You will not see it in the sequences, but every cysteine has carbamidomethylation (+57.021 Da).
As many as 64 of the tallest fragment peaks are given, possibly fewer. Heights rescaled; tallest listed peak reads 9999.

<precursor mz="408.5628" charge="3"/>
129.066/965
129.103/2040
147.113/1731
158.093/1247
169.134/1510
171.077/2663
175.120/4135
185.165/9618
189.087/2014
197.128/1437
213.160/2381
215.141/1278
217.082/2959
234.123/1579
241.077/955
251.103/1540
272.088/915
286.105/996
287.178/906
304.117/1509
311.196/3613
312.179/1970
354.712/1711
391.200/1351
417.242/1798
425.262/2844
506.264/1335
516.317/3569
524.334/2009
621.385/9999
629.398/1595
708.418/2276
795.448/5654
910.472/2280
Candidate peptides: {"VLTDSSPVLHR": "almost certain, 99%"}
Monoisotopic mass: 1222.6670 Da
Mass error: -0.3 ppm
Matched intensity: 74%
Bond coverage: 9 of 10
Source protein: Coatomer subunit beta (RvY_09372-1, A0A1D1VH20)
Species: Ramazzottius varieornatus
Order taken from the database: V1-L2
Peak identities: [(175.12, "y(1)"), (312.18, "y(2)"), (425.26, "y(3)"), (524.33, "y(4)"), (621.39, "y(5)"), (311.20, "y(5)^2"), (708.42, "y(6)"), (354.71, "y(6)^2"), (795.45, "y(7)"), (910.47, "y(8)"), (506.26, "y(9)^2"), (213.16, "b(2)"), (158.09, "y(1)-NH3"), (185.17, "a(2)"), (169.13, "PV-CO internal"), (189.09, "TD-CO internal"), (197.13, "PV internal"), (215.14, "LT internal"), (217.08, "TD internal"), (286.11, "TDS-H2O internal"), (304.12, "TDS internal")]

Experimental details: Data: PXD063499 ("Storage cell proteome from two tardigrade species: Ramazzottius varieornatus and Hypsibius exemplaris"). Organisms in this study: Ramazzottius varieornatus and Hypsibius exemplaris. The sample: material: storage cells; treatment: starved 48 h. The protein sample was treated with trypsin for digestion. The mass spectrometer used was Orbitrap Exploris 480, with HCD as the fragmentation method.